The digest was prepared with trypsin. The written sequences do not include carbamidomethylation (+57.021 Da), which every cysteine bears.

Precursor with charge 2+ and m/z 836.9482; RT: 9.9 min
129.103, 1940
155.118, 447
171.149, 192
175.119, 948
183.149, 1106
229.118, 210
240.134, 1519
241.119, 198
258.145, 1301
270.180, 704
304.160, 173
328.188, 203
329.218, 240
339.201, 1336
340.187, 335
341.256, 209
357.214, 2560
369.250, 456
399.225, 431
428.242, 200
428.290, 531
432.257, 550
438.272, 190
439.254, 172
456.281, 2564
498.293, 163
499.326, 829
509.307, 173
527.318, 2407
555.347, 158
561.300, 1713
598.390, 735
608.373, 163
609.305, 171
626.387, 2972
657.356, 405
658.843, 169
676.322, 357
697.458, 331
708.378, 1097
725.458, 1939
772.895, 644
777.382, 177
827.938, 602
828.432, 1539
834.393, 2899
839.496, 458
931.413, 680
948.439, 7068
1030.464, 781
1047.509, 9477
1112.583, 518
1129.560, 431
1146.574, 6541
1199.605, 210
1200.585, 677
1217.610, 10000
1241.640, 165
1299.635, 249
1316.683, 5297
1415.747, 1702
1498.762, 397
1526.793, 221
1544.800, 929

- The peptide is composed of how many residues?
  The peptide is 15 residues long.

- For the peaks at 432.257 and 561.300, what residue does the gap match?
  The gap equals 129.043 and corresponds to glutamate (E), which has a residue mass of 129.043.

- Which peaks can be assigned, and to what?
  {"y1": 175.12, "y2": 304.16, "y3": 432.26, "y4": 561.30, "y5": 676.32, "y6": 777.38, "y7": 834.39, "y8": 948.44, "y9": 1047.51, "y10": 1146.57, "y11": 1217.61, "y11^2": 609.31, "y12": 1316.68, "y12^2": 658.84, "y13": 1415.75, "y13^2": 708.38, "y14": 1544.80, "y14^2": 772.90, "b2": 258.15, "b3": 357.21, "b4": 456.28, "b5": 527.32, "b6": 626.39, "b7": 725.46, "b8": 839.50, "b11": 1112.58, "b12": 1241.64, "b14": 1498.76, "y8-NH3": 931.41, "y9-NH3": 1030.46, "y10-NH3": 1129.56, "y11-H2O": 1199.61, "y11-NH3": 1200.59, "y12-NH3": 1299.64, "y14-H2O": 1526.79, "b2-H2O": 240.13, "b2-NH3": 241.12, "b3-H2O": 339.20, "b3-NH3": 340.19, "b4-H2O": 438.27, "b4-NH3": 439.25, "b5-H2O": 509.31, "b6-H2O": 608.37, "a3": 329.22, "a5": 499.33, "a6": 598.39, "a7": 697.46, "parent-H2O^2": 827.94, "parent-NH3^2": 828.43, "internal EV": 229.12, "internal VVA": 270.18, "internal EVV": 328.19, "internal VVAV": 369.25, "internal EVVA": 399.23}

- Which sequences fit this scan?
  KEVVAVVNGTDEKER
How sure: 0.99

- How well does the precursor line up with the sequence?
  Error in ppm: +1.6 (calculated m/z 836.9469).